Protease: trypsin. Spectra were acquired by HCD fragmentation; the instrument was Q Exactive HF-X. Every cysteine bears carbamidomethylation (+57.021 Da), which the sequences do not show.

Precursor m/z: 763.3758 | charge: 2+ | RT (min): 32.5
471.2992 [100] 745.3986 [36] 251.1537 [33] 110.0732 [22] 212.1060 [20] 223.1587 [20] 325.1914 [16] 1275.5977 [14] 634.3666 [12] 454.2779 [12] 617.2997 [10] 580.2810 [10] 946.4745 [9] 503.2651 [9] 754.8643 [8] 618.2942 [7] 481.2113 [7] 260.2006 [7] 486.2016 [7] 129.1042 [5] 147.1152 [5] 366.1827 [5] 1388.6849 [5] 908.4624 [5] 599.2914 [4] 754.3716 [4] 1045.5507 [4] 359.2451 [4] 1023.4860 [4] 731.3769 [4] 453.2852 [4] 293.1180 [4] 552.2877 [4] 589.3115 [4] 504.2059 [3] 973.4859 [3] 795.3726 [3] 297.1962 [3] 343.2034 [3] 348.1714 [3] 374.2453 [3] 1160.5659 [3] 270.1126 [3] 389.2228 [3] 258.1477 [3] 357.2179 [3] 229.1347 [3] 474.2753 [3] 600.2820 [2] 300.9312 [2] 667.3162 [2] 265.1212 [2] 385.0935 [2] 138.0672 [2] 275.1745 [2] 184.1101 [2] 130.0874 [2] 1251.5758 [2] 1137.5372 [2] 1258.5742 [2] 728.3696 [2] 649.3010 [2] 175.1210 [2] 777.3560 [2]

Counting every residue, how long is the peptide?
13 residues.

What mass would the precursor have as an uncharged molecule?
1524.737 Da, calculated as (m/z − 1.00728) × 2.

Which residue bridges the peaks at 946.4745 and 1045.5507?
Gap: 99.0762 | Match: valine (V) | Residue mass: 99.0684

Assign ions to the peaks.
| m/z | ion |
|---|---|
| 147.12 | y1 |
| 275.17 | y2 |
| 389.22 | y3 |
| 503.27 | y4 |
| 618.29 | y5 |
| 731.38 | y6 |
| 946.47 | y8 |
| 1045.55 | y9 |
| 1160.57 | y10 |
| 1275.60 | y11 |
| 1388.68 | y12 |
| 251.15 | b2 |
| 366.18 | b3 |
| 481.21 | b4 |
| 580.28 | b5 |
| 667.32 | b6 |
| 795.37 | b7 |
| 908.46 | b8 |
| 1023.49 | b9 |
| 1137.54 | b10 |
| 1251.58 | b11 |
| 129.10 | y1-18 |
| 130.09 | y1-17 |
| 258.15 | y2-17 |
| 600.28 | y5-18 |
| 1258.57 | y11-17 |
| 348.17 | b3-18 |
| 649.30 | b6-18 |
| 777.36 | b7-18 |
| 223.16 | a2 |
| 552.29 | a5 |
| 754.37 | precursor-18(2+) |
| 754.86 | precursor-17(2+) |
| 110.07 | Imm-H |

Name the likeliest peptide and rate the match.
#1 HLDDVSQLDNNQK | 99%